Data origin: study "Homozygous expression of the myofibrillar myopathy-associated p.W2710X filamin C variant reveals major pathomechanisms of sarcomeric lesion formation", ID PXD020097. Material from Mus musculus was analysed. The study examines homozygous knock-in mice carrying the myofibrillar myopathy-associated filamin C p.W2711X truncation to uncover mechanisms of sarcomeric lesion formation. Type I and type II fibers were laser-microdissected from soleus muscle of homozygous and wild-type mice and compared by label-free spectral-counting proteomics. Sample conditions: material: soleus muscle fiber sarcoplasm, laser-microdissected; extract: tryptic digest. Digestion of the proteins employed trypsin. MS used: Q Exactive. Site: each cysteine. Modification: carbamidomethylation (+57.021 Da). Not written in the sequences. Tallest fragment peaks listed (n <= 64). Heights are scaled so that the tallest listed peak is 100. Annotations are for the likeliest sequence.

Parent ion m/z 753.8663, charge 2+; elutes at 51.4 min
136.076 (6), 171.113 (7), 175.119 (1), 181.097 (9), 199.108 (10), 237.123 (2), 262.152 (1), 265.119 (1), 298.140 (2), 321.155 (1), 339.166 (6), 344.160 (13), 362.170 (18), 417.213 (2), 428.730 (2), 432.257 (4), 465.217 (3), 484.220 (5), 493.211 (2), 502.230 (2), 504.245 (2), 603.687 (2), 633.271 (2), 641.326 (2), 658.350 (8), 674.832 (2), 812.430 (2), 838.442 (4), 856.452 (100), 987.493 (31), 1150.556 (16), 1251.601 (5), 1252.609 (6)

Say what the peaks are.
856.452 -> y8; 987.493 -> y9; 362.170 -> internal PTY; 1150.556 -> y10; 344.160 -> internal PTY-18; 199.108 -> internal PT; 181.097 -> internal PT-18; 658.350 -> y6; 171.113 -> internal AV; 339.166 -> b4-18; 136.076 -> imm Y; 1252.609 -> y11 isotope; 1251.601 -> y11; 432.257 -> y4; 838.442 -> y8-18; 493.211 -> internal PTYM; 674.832 -> y12^2; 298.140 -> internal PEA; 502.230 -> b5-18; 633.271 -> b6-18; 428.730 -> y8^2; 641.326 -> y6-17; 237.123 -> internal TY-28; 262.152 -> y2; 265.119 -> internal TY; 175.119 -> y1

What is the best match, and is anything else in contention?
1. SAPTYMPTPEAVSR - confident

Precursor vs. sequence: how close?
A theoretical m/z of 753.8665 puts the error at -0.3 ppm.

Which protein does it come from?
Titin (Ttn, A2ASS6), residues 1390 to 1403.

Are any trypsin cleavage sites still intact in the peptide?
Zero.